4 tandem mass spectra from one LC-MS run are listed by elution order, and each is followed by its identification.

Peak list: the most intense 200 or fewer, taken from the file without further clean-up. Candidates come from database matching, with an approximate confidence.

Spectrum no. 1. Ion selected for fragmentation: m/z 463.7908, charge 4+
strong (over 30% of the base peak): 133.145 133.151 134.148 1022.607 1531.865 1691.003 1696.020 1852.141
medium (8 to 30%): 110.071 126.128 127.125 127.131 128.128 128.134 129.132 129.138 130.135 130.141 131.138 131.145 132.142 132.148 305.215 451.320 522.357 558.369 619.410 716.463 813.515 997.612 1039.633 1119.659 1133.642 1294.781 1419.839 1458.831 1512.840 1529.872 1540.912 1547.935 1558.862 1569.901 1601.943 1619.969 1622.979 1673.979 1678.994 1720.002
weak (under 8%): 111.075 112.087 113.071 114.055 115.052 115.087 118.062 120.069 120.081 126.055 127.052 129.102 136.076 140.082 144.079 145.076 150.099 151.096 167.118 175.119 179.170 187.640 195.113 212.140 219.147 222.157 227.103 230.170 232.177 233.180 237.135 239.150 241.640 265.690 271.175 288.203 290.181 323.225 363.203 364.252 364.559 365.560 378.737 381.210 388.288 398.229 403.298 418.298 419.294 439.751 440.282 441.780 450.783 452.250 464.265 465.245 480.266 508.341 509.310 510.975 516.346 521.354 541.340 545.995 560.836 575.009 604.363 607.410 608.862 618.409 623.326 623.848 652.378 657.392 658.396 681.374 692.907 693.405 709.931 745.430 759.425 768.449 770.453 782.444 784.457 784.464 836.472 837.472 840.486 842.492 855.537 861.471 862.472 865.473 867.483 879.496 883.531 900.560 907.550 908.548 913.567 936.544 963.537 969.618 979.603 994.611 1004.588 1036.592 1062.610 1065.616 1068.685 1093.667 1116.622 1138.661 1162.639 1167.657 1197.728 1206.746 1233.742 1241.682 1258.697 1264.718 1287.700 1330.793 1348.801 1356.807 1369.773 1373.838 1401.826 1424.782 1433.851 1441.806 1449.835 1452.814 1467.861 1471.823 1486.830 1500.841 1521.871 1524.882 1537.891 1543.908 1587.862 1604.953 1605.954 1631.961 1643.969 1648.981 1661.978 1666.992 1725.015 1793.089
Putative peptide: [+304.2071]-PRPEVRPPPAK[+304.2071]
Confidence: 99%
Peak labels: 451.32 y1 +K[+304.2071] | 522.36 y2 +A | 619.41 y3 +P | 716.46 y4 +P | 813.52 y5 +P | 969.62 y6 +R | 1068.69 y7 +V | 1197.73 y8 +E | 1294.78 y9 +P | 558.37 b2 +[+304.2071]-PR | 784.46 b4 +PE | 883.53 b5 +V | 1039.63 b6 +R | 1233.74 b8 +PP | 1330.79 b9 +P | 1401.83 b10 +A | 1433.85 y10-17 | 541.34 b2-17 | 271.18 b2-17^2+ | 1022.61 b6-17 | 1119.66 b7-17 | 608.86 b8-17^2+ | 657.39 b9-17^2+ | 692.91 b10-17^2+ | 855.54 a5 | 1373.84 a10 | 1852.14 precursor | 112.09 imm. R-17 | 305.22 tag ion | 126.13 reporter ion | 127.13 reporter ion | 127.13 reporter ion | 128.13 reporter ion | 128.13 reporter ion | 129.13 reporter ion | 129.14 reporter ion | 130.14 reporter ion | 130.14 reporter ion | 131.14 reporter ion | 131.15 reporter ion | 132.14 reporter ion | 132.15 reporter ion | 133.15 reporter ion | 133.15 reporter ion | 134.15 reporter ion | 693.41 b10-17^2+ isotope

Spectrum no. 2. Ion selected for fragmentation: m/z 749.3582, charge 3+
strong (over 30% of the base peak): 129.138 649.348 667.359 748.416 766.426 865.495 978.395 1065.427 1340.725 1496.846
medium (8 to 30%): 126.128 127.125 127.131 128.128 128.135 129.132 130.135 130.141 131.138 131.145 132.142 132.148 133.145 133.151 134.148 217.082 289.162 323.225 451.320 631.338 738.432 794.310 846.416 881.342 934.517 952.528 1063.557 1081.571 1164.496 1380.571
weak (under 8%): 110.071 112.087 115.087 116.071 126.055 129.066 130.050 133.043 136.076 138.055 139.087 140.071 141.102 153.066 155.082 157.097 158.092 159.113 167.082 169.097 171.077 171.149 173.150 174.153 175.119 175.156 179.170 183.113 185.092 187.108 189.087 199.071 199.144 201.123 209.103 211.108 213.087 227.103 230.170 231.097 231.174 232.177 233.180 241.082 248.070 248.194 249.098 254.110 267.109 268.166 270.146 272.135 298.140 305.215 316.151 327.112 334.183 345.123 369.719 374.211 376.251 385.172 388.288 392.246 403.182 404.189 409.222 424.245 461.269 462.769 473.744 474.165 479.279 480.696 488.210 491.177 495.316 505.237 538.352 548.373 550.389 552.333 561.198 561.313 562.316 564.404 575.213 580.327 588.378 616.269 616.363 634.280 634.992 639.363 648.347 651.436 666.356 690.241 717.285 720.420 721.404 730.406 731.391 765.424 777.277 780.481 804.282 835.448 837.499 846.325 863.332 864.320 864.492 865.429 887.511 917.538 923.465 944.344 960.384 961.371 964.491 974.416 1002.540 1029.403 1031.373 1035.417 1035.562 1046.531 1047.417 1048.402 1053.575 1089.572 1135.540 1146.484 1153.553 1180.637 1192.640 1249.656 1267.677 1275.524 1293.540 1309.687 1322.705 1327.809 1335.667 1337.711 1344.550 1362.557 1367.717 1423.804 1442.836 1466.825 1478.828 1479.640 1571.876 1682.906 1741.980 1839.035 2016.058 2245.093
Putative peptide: [+304.2071]-SSTSVVSEVSPSC[+57.0215]ETDNR with an M+1 precursor
Confidence: 99%
Peak labels: 175.12 y1 +R | 289.16 y2 +N | 404.19 y3 +D | 505.24 y4 +T | 634.28 y5 +E | 794.31 y6 +C[+57.0215] | 881.34 y7 +S | 978.40 y8 +P | 1065.43 y9 +S | 1164.50 y10 +V | 1293.54 y11 +E | 1380.57 y12 +S | 1479.64 y13 +V | 392.25 b1 +[+304.2071]-S | 479.28 b2 +S | 580.33 b3 +T | 667.36 b4 +S | 766.43 b5 +V | 865.50 b6 +V | 952.53 b7 +S | 1081.57 b8 +E | 1180.64 b9 +V | 1267.68 b10 +S | 158.09 y1-17 | 272.14 y2-17 | 488.21 y4-17 | 616.27 y5-18 | 777.28 y6-17 | 863.33 y7-18 | 864.32 y7-17 | 960.38 y8-18 | 961.37 y8-17 | 480.70 y8-18^2+ | 1047.42 y9-18 | 1048.40 y9-17 | 1146.48 y10-18 | 1275.52 y11-18 | 1362.56 y12-18 | 461.27 b2-18 | 562.32 b3-18 | 649.35 b4-18 | 934.52 b7-18 | 1063.56 b8-18 | 1249.66 b10-18 | 552.33 a3 | 639.36 a4 | 738.43 a5 | 837.50 a6 | 1053.58 a8 | 157.10 internal SP-28 | 159.11 internal SV-28 | 167.08 internal SP-18 | 169.10 internal SV-18 | 171.08 internal ST-18 | 171.15 internal VV-28 | 185.09 internal SP | 187.11 internal SV | 189.09 internal ST | 199.07 internal SE-18 | 199.14 internal VV | 213.09 internal ET-18 | 217.08 internal SE | 231.10 internal ET | 248.07 internal SC[+57.0215] | 298.14 internal VSE-18 | 316.15 internal VSE | 327.11 internal PSC[+57.0215]-18 | 345.12 internal PSC[+57.0215] | 403.18 internal SEVS | 474.17 internal PSC[+57.0215]E | 575.21 internal PSC[+57.0215]ET | 690.24 internal PSC[+57.0215]ETD | 112.09 imm. R-17 | 133.04 imm. C(cam) | 305.22 tag ion | 126.13 reporter ion | 127.13 reporter ion | 127.13 reporter ion | 128.13 reporter ion | 128.14 reporter ion | 129.13 reporter ion | 129.14 reporter ion | 130.14 reporter ion | 130.14 reporter ion | 131.14 reporter ion | 131.15 reporter ion | 132.14 reporter ion | 132.15 reporter ion | 133.15 reporter ion | 133.15 reporter ion | 134.15 reporter ion

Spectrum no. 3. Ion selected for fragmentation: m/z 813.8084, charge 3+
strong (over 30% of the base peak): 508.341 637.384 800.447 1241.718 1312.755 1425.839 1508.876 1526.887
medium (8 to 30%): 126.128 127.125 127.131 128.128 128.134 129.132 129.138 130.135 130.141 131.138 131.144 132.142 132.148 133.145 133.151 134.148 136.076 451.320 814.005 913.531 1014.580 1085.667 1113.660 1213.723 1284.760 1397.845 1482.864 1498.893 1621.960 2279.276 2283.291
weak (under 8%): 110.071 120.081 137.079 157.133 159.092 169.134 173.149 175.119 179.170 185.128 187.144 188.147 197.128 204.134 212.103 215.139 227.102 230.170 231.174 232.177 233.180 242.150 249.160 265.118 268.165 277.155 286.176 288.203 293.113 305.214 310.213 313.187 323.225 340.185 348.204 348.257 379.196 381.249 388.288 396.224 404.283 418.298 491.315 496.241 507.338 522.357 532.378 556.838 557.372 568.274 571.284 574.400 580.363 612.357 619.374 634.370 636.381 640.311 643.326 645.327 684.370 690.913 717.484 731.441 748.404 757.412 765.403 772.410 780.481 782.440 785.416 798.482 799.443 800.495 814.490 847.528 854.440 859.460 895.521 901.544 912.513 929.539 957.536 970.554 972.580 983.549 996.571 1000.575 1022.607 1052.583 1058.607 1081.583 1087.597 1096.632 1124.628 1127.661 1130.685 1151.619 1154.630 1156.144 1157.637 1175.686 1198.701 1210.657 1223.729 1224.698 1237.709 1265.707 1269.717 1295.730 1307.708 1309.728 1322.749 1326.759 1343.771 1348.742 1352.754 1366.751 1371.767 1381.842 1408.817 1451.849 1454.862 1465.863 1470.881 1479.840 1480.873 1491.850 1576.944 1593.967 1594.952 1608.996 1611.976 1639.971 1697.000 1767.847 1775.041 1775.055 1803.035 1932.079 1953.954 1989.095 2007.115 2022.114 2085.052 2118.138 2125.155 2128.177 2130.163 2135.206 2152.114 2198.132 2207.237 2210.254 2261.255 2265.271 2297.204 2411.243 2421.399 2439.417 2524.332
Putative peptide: [+304.2071]-LRPEEALQALTIYEGK[+304.2071]
Confidence: 99%
Peak labels: 451.32 y1 +K[+304.2071] | 508.34 y2 +G | 637.38 y3 +E | 800.45 y4 +Y | 913.53 y5 +I | 1014.58 y6 +T | 1127.66 y7 +L | 1198.70 y8 +A | 1326.76 y9 +Q | 2022.11 y15 | 418.30 b1 +[+304.2071]-L | 574.40 b2 +R | 800.50 b4 +PE | 929.54 b5 +E | 1000.58 b6 +A | 1113.66 b7 +L | 1241.72 b8 +Q | 1312.76 b9 +A | 1425.84 b10 +L | 1526.89 b11 +T | 1639.97 b12 +I | 1803.04 b13 +Y | 1932.08 b14 +E | 1989.10 b15 +G | 491.32 y2-17 | 619.37 y3-18 | 782.44 y4-18 | 895.52 y5-18 | 996.57 y6-18 | 1309.73 y9-17 | 557.37 b2-17 | 912.51 b5-17 | 983.55 b6-17 | 1096.63 b7-17 | 1224.70 b8-17 | 612.36 b8-18^2+ | 1295.73 b9-17 | 1408.82 b10-17 | 1508.88 b11-18 | 1621.96 b12-18 | 957.54 b14-18^2+ | 901.54 a5 | 972.58 a6 | 1085.67 a7 | 1213.72 a8 | 1284.76 a9 | 1397.85 a10 | 1498.89 a11 | 1611.98 a12 | 1775.04 a13 | 2439.42 precursor | 157.13 internal AL-28 | 185.13 internal AL | 187.14 internal LT-28 | 197.13 internal LT-18 | 215.14 internal LT | 227.10 internal PE | 242.15 internal LQ | 249.16 internal IY-28 | 265.12 internal YE-28 | 268.17 internal ALT-18 | 277.16 internal IY | 286.18 internal ALT | 293.11 internal YE | 313.19 internal ALQ | 136.08 imm. Y | 305.21 tag ion | 126.13 reporter ion | 127.13 reporter ion | 127.13 reporter ion | 128.13 reporter ion | 128.13 reporter ion | 129.13 reporter ion | 129.14 reporter ion | 130.14 reporter ion | 130.14 reporter ion | 131.14 reporter ion | 131.14 reporter ion | 132.14 reporter ion | 132.15 reporter ion | 133.15 reporter ion | 133.15 reporter ion | 134.15 reporter ion | 137.08 imm. Y isotope | 188.15 internal LT-28 isotope

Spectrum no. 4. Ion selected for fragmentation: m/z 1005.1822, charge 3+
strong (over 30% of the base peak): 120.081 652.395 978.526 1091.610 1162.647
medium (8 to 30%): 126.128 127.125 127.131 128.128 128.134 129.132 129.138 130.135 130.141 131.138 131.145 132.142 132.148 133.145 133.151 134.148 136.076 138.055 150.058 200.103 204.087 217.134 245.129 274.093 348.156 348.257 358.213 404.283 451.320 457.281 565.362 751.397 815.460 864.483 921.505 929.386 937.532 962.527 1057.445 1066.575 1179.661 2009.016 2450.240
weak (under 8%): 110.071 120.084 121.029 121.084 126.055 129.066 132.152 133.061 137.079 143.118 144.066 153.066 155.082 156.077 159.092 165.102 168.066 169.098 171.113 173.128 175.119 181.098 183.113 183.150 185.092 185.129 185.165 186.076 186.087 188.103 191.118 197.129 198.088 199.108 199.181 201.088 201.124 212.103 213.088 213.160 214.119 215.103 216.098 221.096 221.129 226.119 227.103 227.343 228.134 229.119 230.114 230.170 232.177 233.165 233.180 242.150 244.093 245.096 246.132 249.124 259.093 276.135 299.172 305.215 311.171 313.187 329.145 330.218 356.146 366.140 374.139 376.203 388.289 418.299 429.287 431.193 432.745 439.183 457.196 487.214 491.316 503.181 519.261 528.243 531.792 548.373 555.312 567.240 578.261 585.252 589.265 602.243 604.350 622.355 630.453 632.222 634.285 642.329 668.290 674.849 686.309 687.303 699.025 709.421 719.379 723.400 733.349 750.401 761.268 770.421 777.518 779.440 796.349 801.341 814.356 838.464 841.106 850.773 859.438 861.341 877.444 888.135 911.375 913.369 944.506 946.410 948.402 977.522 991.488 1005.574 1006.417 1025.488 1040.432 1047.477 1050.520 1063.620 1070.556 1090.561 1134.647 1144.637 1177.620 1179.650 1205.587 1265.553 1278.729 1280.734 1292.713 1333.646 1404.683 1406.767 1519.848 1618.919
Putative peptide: [+304.2071]-VSMELGGLAPFIVFDSANVDQAVAGAM
Confidence: 99%
Peak labels: 150.06 y1 +M | 221.10 y2 +A | 519.26 y6 | 404.28 b1 +[+304.2071]-V | 491.32 b2 +S | 622.36 b3 +M | 751.40 b4 +E | 864.48 b5 +L | 921.51 b6 +G | 978.53 b7 +G | 1091.61 b8 +L | 1162.65 b9 +A | 1406.77 b11 +PF | 1519.85 b12 +I | 1618.92 b13 +V | 604.35 b3-18 | 1144.64 b9-18 | 723.40 a4 | 1063.62 a8 | 1134.65 a9 | 200.10 internal AGA | 228.13 internal LGG | 242.15 internal GLA | 299.17 internal QAV | 329.15 internal NVD | 358.21 internal PFI | 457.28 internal PFIV | 719.38 internal PFIVFD | 120.08 imm. F | 305.22 tag ion | 126.13 reporter ion | 127.13 reporter ion | 127.13 reporter ion | 128.13 reporter ion | 128.13 reporter ion | 129.13 reporter ion | 129.14 reporter ion | 130.14 reporter ion | 130.14 reporter ion | 131.14 reporter ion | 131.15 reporter ion | 132.14 reporter ion | 132.15 reporter ion | 132.15 reporter ion | 133.15 reporter ion | 133.15 reporter ion | 134.15 reporter ion | 121.08 imm. F isotope

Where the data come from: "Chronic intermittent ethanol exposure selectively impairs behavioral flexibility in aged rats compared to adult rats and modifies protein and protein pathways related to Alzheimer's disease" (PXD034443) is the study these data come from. Taxonomy: Rattus norvegicus. Sample conditions: material: hippocampus; time: young adult (8 weeks old at start); tmt mix: ethanol gavage and water gavage rats; fraction: 10. The protease used was trypsin. Data were collected on Q Exactive HF.